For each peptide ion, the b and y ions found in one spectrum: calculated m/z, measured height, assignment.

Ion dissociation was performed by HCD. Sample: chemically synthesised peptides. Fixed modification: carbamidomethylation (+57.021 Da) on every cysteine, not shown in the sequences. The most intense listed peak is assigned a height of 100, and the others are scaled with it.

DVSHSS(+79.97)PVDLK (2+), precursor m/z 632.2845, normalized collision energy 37
147.113: 72 "y1"
215.103: 15 "b2"
260.197: 100 "y2"
375.224: 29 "y3"
439.194: 25 "b4"
481.721: 8 "y8++"
525.237: 5 "y9++"
526.226: 13 "b5"
571.345: 36 "y5"
693.224: 6 "b6"
790.277: 12 "b7"
825.375: 9 "y7"
962.434: 5 "y8"
1004.372: 17 "b9"
1049.466: 5 "y9"

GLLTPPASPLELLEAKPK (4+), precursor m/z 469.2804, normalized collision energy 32
147.113: 13 "y1"
171.113: 80 "b2"
222.152: 3 "y4++"
244.166: 71 "y2"
284.197: 13 "b3"
343.216: 17 "y6++"
372.261: 15 "y3"
385.245: 6 "b4"
399.758: 7 "y7++"
443.298: 47 "y4"
464.279: 4 "y8++"
497.292: 24 "y14+++"
569.348: 5 "y10++"
572.340: 100 "y5"
685.424: 72 "y6"
696.909: 7 "y13++"
737.419: 23 "b8"
745.435: 13 "y14++"
798.508: 27 "y7"
927.551: 24 "y8"

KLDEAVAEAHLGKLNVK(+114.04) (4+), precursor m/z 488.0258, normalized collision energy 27
242.186: 4 "b2"
261.156: 4 "y1"
279.150: 1 "b5++"
328.684: 1 "b6++"
357.213: 4 "b3"
358.227: 2 "y5++"
360.224: 2 "y2"
364.203: 1 "b7++"
443.279: 2 "y7++"
474.267: 100 "y3"
486.256: 12 "b4"
488.616: 2 "y13+++"
492.612: 1 "b14+++"
511.809: 3 "y8++"
532.772: 11 "b10++"
547.327: 2 "y9++"
557.293: 45 "b5"
563.649: 2 "b16+++"
589.314: 7 "b11++"
607.667: 3 "y16+++"
611.849: 2 "y10++"
617.825: 2 "b12++"
647.367: 11 "y11++"
656.361: 12 "b6"
681.872: 4 "b13++"
696.902: 4 "y12++"
715.446: 7 "y5"
727.398: 5 "b7"
732.420: 7 "y13++"
772.468: 3 "y6"
795.436: 3 "b15++"
796.941: 2 "y14++"
844.970: 4 "b16++"
854.455: 12 "y15++"
856.441: 7 "b8"
927.478: 6 "b9"

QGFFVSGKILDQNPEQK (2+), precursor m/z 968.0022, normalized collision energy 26
275.171: 29 "y2"
333.156: 43 "b3"
480.224: 29 "b4"
501.267: 100 "y4"
579.293: 14 "b5"
615.310: 29 "y5"
743.368: 86 "y6"
801.928: 29 "y14++"
858.395: 43 "y7"
875.462: 14 "y15++"
903.973: 14 "y16++"
964.525: 29 "b9"
971.479: 57 "y8"
1084.563: 43 "y9"
1192.636: 43 "b11"
1269.680: 43 "y11"
1356.712: 100 "y12"
1434.738: 14 "b13"
1455.780: 29 "y13"

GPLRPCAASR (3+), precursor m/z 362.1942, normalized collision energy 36
155.081: 17 "b2"
175.119: 54 "y1"
262.151: 12 "y2"
268.166: 1 "b3"
331.158: 19 "y6++"
333.188: 16 "y3"
404.225: 21 "y4"
409.208: 28 "y7++"
424.267: 4 "b4"
465.751: 100 "y8++"
514.277: 4 "y9++"
564.256: 24 "y5"
661.309: 87 "y6"

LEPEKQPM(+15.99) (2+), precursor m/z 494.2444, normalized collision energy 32
166.053: 3 "y1"
243.134: 18 "b2"
263.106: 18 "y2"
373.181: 100 "y6++"
391.165: 2 "y3"
519.260: 10 "y4"
648.302: 9 "y5"
745.355: 29 "y6"

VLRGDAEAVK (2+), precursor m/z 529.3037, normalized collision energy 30
147.113: 80 "y1"
213.160: 4 "b2"
246.181: 25 "y2"
317.218: 18 "y3"
369.261: 4 "b3"
371.198: 13 "b7++"
406.717: 17 "b8++"
423.227: 1 "y8++"
456.251: 1 "b9++"
479.769: 2 "y9++"
517.298: 14 "y5"
541.309: 18 "b5"
612.346: 4 "b6"
689.346: 4 "y7"
741.389: 46 "b7"
812.426: 100 "b8"
911.495: 73 "b9"

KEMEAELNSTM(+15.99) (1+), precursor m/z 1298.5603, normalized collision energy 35
166.053: 19 "y1"
258.145: 17 "b2"
267.101: 21 "y2"
354.133: 11 "y3"
389.185: 21 "b3"
468.176: 9 "y4"
518.228: 26 "b4"
581.260: 11 "y5"
589.265: 47 "b5"
710.303: 5 "y6"
718.308: 90 "b6"
781.340: 6 "y7"
831.392: 100 "b7"
910.382: 9 "y8"
945.435: 43 "b8"
1032.467: 23 "b9"
1133.514: 17 "b10"

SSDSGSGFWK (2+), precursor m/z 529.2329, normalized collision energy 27
147.113: 13 "y1"
175.071: 43 "b2"
290.098: 14 "b3"
333.192: 14 "y2"
377.130: 7 "b4"
384.687: 2 "y7++"
434.152: 2 "b5"
442.201: 2 "y8++"
480.261: 3 "y3"
485.717: 6 "y9++"
521.184: 1 "b6"
537.282: 9 "y4"
624.314: 12 "y5"
681.336: 46 "y6"
725.274: 1 "b8"
768.367: 62 "y7"
883.394: 100 "y8"
911.353: 1 "b9"
970.427: 11 "y9"

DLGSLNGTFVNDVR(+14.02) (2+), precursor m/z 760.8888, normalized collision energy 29
189.135: 8 "y1"
229.118: 30 "b2"
286.140: 26 "b3"
288.203: 48 "y2"
373.172: 36 "b4"
403.230: 4 "y3"
486.256: 8 "b5"
517.273: 25 "y4"
600.299: 3 "b6"
616.341: 29 "y5"
763.410: 49 "y6"
864.457: 31 "y7"
921.479: 81 "y8"
1035.522: 100 "y9"
1148.606: 30 "y10"
1235.638: 4 "y11"
1292.659: 14 "y12"

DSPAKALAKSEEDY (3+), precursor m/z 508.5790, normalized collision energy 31
182.081: 100 "y1"
203.066: 23 "b2"
297.108: 22 "y2"
300.119: 3 "b3"
371.156: 3 "b4"
549.793: 2 "b11++"
570.288: 9 "b6"
577.290: 6 "y10++"
612.809: 3 "y11++"
614.314: 13 "b12++"
661.335: 28 "y12++"
671.828: 41 "b13++"
683.372: 6 "b7"
754.409: 5 "b8"
770.320: 4 "y6"
841.357: 6 "y7"
882.504: 1 "b9"
954.441: 3 "y8"
1025.479: 5 "y9"
1153.573: 2 "y10"

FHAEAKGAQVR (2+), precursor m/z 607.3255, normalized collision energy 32
175.119: 12 "y1"
285.135: 94 "b2"
356.172: 28 "b3"
365.222: 3 "y7++"
402.246: 3 "y3"
465.262: 22 "y9++"
473.283: 3 "y4"
485.214: 12 "b4"
530.305: 27 "y5"
533.791: 57 "y10++"
556.251: 11 "b5"
658.399: 18 "y6"
684.346: 3 "b6"
729.437: 26 "y7"
858.479: 39 "y8"
929.516: 100 "y9"

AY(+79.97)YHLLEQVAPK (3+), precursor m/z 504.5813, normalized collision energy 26
147.113: 18 "y1"
244.166: 92 "y2"
271.668: 2 "y5++"
308.102: 17 "b4++"
315.074: 31 "b2"
315.203: 35 "y3"
336.190: 2 "y6++"
364.644: 47 "b5++"
392.732: 6 "y7++"
414.271: 30 "y4"
421.186: 30 "b6++"
449.274: 8 "y8++"
485.707: 29 "b7++"
517.803: 16 "y9++"
542.330: 33 "y5"
549.736: 65 "b8++"
599.335: 84 "y10++"
615.196: 100 "b4"
671.372: 86 "y6"
720.850: 92 "y11++"
728.280: 48 "b5"
784.456: 59 "y7"
841.364: 20 "b6"
897.540: 20 "y8"
970.407: 24 "b7"
1098.466: 24 "b8"
1197.534: 8 "b9"